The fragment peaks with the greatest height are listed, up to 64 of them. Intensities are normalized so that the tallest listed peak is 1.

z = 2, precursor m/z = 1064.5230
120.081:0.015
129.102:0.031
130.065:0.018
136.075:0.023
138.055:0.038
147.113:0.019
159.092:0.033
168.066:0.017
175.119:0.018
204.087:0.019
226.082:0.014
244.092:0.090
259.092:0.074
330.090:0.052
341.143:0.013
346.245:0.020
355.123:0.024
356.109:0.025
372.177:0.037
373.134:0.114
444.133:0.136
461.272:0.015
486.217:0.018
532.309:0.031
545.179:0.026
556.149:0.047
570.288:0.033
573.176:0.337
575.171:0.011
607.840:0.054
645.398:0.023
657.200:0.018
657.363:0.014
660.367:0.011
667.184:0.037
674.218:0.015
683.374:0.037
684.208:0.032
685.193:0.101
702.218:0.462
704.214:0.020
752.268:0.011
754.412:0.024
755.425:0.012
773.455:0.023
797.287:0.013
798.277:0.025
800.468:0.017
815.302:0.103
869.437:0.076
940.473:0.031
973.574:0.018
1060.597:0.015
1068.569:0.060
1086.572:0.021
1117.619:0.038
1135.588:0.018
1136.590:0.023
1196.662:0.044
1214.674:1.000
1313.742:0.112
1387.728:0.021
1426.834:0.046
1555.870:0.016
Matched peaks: y1-H2O (129.102), y1 (147.113), immonium W (159.092), internal NE-H2O (226.082), internal NE (244.092), internal EE (259.092), b2 (330.090), y3 (346.245), internal NEE-H2O (355.123), internal EEL (372.177), internal NEE (373.134), b3 (444.133), y4 (461.272), internal NEEL (486.217), y5 (532.309), a4 (545.179), b4-NH3 (556.149), internal PGSSIQ (570.288), b4 (573.176), y12++ (607.840), y6 (645.398), b5-H2O (684.208), b5-NH3 (685.193), b5 (702.218), y7 (773.455), b6-H2O (797.287), b6-NH3 (798.277), b6 (815.302), y9 (973.574), y10 (1060.597), y11 (1117.619), y12-H2O (1196.662), y12 (1214.674), y13 (1313.742), y14 (1426.834), y15 (1555.870)
Assignment: C(pyrocam)WNEELVPGSSIQIADAKK
Reliability: 75%
Close rivals: n/a
Neutral mass: 2127.031 Da

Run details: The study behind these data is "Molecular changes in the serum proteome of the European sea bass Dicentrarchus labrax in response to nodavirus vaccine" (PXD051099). The sample is from Dicentrarchus labrax. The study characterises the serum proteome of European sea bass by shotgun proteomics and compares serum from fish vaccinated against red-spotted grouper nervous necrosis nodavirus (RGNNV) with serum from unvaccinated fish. The sample: material: blood serum. Peptides were produced with trypsin as the protease. Mass spectrometer: Orbitrap Exploris 480.